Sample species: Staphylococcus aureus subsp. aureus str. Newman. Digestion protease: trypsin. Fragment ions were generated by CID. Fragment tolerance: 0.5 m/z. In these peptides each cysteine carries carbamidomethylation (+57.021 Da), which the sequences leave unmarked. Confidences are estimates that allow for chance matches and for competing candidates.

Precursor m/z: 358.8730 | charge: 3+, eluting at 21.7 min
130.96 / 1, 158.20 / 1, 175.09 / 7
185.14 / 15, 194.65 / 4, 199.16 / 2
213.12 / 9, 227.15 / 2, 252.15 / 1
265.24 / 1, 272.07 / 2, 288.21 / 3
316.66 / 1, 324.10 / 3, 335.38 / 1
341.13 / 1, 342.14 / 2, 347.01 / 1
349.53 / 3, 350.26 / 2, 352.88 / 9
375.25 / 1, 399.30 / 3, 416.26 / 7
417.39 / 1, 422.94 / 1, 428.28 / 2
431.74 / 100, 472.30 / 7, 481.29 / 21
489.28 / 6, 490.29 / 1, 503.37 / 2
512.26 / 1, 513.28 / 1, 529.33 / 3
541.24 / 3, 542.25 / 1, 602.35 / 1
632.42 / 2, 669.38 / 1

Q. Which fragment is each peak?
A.
194.65: y3^2
431.74: y7^2
481.29: y8^2
213.12: b2
472.30: y8-18^2
185.14: a2
352.88: prec-18^3

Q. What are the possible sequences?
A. IVTEEDLKK (prob. 99%)

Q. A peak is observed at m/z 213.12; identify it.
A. That's b2 at m/z 213.12, in other words the first 2 residues (IV), charge 1+.